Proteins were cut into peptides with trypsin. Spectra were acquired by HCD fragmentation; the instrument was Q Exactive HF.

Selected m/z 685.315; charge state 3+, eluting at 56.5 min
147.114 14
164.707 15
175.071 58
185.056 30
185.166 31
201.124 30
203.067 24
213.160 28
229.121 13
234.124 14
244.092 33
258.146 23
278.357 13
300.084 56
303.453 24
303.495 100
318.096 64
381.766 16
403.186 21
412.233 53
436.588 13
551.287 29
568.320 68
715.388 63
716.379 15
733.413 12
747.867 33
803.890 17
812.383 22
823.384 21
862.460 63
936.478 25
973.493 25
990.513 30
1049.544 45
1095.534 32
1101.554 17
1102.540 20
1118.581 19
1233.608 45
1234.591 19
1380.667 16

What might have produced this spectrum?
DSDLENFDQQFFGVHQK (0.99)

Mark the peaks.
147.114 y1, 175.071 a2, 185.056 b2-18, 201.124 int DL-28, 203.067 b2, 229.121 int DL, 244.092 int EN, 258.146 y2-17, 300.084 b3-18, 318.096 b3, 412.233 y3, 551.287 y5-17, 568.320 y5, 715.388 y6, 747.867 y12(2+), 812.383 y13(2+), 862.460 y7, 973.493 y8-17, 990.513 y8, 1101.554 y9-17, 1118.581 y9, 1233.608 y10, 1380.667 y11

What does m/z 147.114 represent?
The ion y1 accounts for m/z 147.114: the last residue (K), charge 1+.

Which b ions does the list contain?
b2 and b3.

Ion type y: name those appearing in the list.
y1, y3, y5, y6, y7, y8, y9, y10, y11, y12 and y13.